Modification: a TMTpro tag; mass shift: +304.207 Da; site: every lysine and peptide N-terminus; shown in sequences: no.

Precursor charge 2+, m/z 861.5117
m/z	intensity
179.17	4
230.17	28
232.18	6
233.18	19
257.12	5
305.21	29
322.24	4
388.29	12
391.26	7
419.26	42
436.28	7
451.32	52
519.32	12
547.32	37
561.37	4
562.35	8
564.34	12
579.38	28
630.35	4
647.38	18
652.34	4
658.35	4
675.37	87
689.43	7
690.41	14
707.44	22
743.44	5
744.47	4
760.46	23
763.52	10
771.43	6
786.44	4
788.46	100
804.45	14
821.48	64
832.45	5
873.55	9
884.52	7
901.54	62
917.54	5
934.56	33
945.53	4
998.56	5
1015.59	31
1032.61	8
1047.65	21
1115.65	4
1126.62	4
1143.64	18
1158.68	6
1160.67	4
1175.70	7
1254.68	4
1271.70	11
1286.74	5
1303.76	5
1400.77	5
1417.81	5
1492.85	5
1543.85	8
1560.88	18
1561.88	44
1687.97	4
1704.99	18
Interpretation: NQQLINQQK
Certainty: confident
Modifications: only the fixed ones
Monoisotopic mass: 1721.0081 Da
Intensity explained: 76%
Bond coverage: 8 of 8
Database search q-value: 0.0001
Source protein: Nucleoprotein TPR (Tpr, F6ZDS4)
Residues: 1413-1421
Stretches of unproven order: none
Ion assignments: y1 at 451.32, y2 at 579.38, y3 at 707.44, y4 at 821.48, y5 at 934.56, y6 at 1047.65, y7 at 1175.70, y8 at 1303.76, b1 at 419.26, b2 at 547.32, b3 at 675.37, b4 at 788.46, b5 at 901.54, b6 at 1015.59, b7 at 1143.64, b8 at 1271.70, y2-H2O at 561.37, y2-NH3 at 562.35, y3-H2O at 689.43, y3-NH3 at 690.41, y4-NH3 at 804.45, y5-NH3 at 917.54, y7-NH3 at 1158.68, y8-NH3 at 1286.74, b3-NH3 at 658.35, b4-NH3 at 771.43, b5-NH3 at 884.52, b6-NH3 at 998.56, b7-NH3 at 1126.62, b8-NH3 at 1254.68, a1 at 391.26, a2 at 519.32, a3 at 647.38, a4 at 760.46, a5 at 873.55, a7 at 1115.65, int. QQ at 257.12, whole tag at 305.21

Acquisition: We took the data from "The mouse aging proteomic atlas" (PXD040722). In terms of species, the sample is from Mus musculus. The sample: strain: C57BL/6J; genotype: wild type; mixed in run: ages 6, 15, 24 and 30 months. Digest: trypsin. Spectrometer: Orbitrap Fusion Lumos.